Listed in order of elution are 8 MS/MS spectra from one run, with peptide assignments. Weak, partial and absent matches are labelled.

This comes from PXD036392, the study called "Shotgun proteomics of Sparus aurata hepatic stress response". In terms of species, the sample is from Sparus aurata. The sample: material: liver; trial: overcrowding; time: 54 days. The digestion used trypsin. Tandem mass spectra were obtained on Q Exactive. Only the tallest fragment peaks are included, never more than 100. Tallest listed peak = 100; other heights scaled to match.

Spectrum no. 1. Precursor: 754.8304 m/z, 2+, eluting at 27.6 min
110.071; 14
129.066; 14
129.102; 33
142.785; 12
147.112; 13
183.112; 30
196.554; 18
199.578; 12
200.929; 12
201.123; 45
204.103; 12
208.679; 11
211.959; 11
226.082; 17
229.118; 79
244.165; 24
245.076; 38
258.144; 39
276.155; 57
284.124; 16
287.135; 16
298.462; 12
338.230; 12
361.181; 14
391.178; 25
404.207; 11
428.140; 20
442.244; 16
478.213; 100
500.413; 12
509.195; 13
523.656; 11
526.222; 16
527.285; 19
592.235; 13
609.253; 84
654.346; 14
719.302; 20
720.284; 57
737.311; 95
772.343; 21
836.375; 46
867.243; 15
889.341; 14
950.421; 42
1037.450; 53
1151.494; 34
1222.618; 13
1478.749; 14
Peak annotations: 147.112: y1 +K; 276.155: y2 +E; 391.178: y3 +D; 478.213: y4 +S; 609.253: y5 +M; 737.311: y6 +Q; 836.375: y7 +V; 950.421: y8 +N; 1037.450: y9 +S; 1151.494: y10 +N; 229.118: b2 +LD; 772.343: b7; 129.102: y1-H2O; 258.144: y2-H2O; 719.302: y6-H2O; 720.284: y6-NH3; 201.123: a2; 245.076: int(DE)
Candidate: LDENSNVQMSDEK (0.99)
Mods: none
Chemical formula: C59H97N17O27S
Protein match: Cytochrome P450 1A1 (cyp1a1, O42457)
Protein positions: 299-311

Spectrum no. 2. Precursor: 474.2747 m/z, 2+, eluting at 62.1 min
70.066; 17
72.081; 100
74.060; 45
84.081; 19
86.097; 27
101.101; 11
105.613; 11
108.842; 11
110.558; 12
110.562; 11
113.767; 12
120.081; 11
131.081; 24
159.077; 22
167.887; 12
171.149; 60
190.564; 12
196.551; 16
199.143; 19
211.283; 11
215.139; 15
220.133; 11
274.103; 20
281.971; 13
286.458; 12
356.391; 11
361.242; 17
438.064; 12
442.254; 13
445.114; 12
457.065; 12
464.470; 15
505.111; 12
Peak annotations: 361.242: y3 +TLK; 159.077: b2 +TG; 274.103: b3 +D; 74.060: a1; 131.081: a2; 84.081: imm K-NH3; 86.097: imm L/I
Candidate: TGDLSLTLK (0.90)
Mods: none
Chemical formula: C41H74N10O15

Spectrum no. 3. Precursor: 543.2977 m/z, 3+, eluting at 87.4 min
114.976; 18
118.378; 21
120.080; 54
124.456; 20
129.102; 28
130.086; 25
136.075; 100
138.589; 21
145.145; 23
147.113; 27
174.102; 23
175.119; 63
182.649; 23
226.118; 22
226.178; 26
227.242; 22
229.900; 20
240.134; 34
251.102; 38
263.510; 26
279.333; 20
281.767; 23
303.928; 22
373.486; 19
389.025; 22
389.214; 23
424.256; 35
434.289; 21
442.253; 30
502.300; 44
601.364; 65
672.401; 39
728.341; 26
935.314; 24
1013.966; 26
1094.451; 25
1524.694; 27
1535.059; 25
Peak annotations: 175.119: y1 +R; 389.214: y3 +VD; 502.300: y4 +L; 601.364: y5 +V; 672.401: y6 +A; 240.134: b3 +APA; 424.256: b5 +AI; 136.075: imm Y
Candidate: APAAIGPYSQAVLVDR (0.90)
Mods: none
Chemical formula: C73H118N20O22
Protein match: 2-iminobutanoate/2-iminopropanoate deaminase (RIDA, A0A671VBT4)
Protein positions: 14-29

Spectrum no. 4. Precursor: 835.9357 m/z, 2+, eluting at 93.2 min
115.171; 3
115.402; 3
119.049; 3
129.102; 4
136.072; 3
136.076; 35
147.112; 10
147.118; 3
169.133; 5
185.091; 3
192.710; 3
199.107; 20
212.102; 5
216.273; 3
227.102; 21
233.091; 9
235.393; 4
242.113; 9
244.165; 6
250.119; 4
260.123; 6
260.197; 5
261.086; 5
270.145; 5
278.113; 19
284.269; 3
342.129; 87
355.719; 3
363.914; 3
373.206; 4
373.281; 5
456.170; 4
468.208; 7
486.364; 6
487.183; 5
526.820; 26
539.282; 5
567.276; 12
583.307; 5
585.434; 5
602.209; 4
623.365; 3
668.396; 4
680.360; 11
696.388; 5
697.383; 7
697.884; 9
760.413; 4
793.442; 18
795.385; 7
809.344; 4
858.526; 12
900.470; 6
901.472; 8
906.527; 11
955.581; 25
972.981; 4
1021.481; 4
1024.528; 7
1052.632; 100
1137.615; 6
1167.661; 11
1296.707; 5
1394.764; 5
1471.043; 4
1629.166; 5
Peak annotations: 147.112: y1 +K; 260.197: y2 +I; 373.281: y3 +L; 486.364: y4 +I; 585.434: y5 +V; 858.526: y8 +GSE; 955.581: y9 +P; 1052.632: y10 +P; 526.820: y10^2+; 1167.661: y11 +D; 1296.707: y12 +E; 697.383: y13^2+ +P; 278.113: b2 +YN; 129.102: y1-H2O; 261.086: b2-NH3; 487.183: b4-NH3; 602.209: b5-NH3; 250.119: a2; 199.107: int(PE-CO); 212.102: int(NP); 227.102: int(PE); 242.113: int(PGS); 342.129: int(PED); 456.170: int(NPED); 468.208: int(PPGSE); 567.276: int(PPGSEV); 583.307: int(PGSEVI); 136.076: imm Y; 697.884: y13^2+ isotope
Candidate: YNPEDPPGSEVILIK (0.99)
Mods: none
Chemical formula: C76H119N17O25
Protein match: Paraoxonase (LOC115567495, A0A671TVX3)
Protein positions: 294-308

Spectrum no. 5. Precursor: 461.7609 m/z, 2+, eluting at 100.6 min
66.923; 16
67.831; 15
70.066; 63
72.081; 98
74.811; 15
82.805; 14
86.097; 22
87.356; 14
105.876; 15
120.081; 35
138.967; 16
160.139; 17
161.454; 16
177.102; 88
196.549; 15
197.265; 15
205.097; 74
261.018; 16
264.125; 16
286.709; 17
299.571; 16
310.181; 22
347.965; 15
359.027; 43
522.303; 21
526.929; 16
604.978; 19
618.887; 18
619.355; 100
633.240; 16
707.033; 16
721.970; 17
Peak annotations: 522.303: y4; 619.355: y5 +P; 310.181: y5^2+; 205.097: b2 +GF; 177.102: a2; 70.066: imm P; 72.081: imm V; 86.097: imm L/I; 120.081: imm F
Candidate: GFVPSFLR (0.90)
Mods: none
Chemical formula: C45H67N11O10
Protein match: Dicarboxylate carrier UCP2 (UCP1, A0A671VW90)
Protein positions: 269-276

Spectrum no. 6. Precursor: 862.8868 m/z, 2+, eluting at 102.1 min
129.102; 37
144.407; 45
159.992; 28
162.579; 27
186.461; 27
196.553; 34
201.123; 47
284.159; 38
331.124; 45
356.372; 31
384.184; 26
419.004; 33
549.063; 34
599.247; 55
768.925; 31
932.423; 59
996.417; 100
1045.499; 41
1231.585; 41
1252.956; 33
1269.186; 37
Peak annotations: 996.417: y8; 331.124: b3 +QSD; 932.423: y8-CH4SO; 1231.585: y10-CH4SO; 599.247: b5-NH3
Candidate: QSDVWIWQM[Oxidation]EGSSR (0.60)

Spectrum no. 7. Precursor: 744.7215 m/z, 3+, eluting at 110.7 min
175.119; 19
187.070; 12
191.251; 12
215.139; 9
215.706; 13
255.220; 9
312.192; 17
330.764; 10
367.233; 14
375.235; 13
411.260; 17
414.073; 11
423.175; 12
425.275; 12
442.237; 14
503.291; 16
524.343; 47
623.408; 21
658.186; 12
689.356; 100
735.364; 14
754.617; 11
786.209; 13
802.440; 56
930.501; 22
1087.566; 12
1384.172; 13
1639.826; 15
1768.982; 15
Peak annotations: 175.119: y1 +R; 375.235: y3 +SL; 503.291: y4 +Q; 689.356: y6 +GE; 802.440: y7 +L; 930.501: y8 +Q; 411.260: b4; 524.343: b5 +I; 623.408: b6 +V; 187.070: int(GE); 215.139: int(TL); 312.192: int(PTL); 425.275: int(PTLI)
Candidate: VPTLIVYGDQDTQLGEQSLR (0.90)
Mods: none
Chemical formula: C97H158N26O34
Protein match: Putative protein-lysine deacylase ABHD14B (ABHD14B, A0A671W9Q2)
Protein positions: 153-172

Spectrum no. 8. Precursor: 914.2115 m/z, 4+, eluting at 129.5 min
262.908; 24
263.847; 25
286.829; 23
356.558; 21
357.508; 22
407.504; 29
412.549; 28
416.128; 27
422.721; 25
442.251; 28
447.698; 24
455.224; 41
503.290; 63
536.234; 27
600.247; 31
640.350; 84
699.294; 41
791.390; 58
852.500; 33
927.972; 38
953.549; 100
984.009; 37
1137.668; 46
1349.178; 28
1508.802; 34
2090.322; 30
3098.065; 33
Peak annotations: 503.290: y4; 640.350: y5 +H; 852.500: y7 +LV; 953.549: y8 +T; 1137.668: y10 +AI; 1508.802: y13 +NEQ; 984.009: y17^2+; 536.234: b5; 791.390: b8 +IAA; 455.224: int(PAGSAA)
Candidate: SGVEYIAAPAGSAADEVVINAC[Carbamidomethyl]NEQAITLVHTNLR (0.90)
Mods: carbamidomethylation on C22
Chemical formula: C156H253N45O54S
Protein match: Bifunctional purine biosynthesis protein ATIC (ATIC, A0A671X2J0)
Protein positions: 562-596